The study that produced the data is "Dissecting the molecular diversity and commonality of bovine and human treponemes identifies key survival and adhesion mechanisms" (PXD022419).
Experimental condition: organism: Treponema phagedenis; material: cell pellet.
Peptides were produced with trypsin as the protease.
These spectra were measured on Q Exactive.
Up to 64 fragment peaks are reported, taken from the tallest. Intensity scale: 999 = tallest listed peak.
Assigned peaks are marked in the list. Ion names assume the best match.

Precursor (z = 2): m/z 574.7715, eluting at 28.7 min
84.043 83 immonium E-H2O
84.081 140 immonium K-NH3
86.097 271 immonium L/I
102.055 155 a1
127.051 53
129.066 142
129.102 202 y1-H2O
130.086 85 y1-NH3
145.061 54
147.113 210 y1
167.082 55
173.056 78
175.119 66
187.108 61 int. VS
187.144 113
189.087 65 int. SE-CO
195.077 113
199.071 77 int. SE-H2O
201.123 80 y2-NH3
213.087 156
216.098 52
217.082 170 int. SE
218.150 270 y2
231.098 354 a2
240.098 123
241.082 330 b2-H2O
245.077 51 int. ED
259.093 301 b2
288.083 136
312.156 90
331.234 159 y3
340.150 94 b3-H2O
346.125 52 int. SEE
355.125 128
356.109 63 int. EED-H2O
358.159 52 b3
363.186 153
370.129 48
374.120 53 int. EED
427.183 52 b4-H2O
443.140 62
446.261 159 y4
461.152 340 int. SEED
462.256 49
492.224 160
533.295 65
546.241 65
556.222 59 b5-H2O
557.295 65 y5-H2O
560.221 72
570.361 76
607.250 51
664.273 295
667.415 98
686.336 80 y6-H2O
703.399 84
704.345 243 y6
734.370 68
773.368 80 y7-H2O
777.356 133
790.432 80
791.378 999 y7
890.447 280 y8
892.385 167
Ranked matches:
#1 EEVSEEDIAK, probability 99%
Modified residues: none; Chemical formula: C47H77N11O22; Calculated mass: 1147.5245 Da; Precursor error: +3.5 ppm; Matched intensity: 65%; Bond coverage: 7 of 9; Measured neutral mass: 1147.528 Da; Order not fixed by the main ion series: none
Further peaks fit a co-eluting peptide: EQDLGDEGMR, charge 2, m/z 575.25; its peaks: 175.12 [y1]; 492.22 [y4]; 607.25 [y5]; 664.27 [y6]; 777.36 [y7]; 892.39 [y8]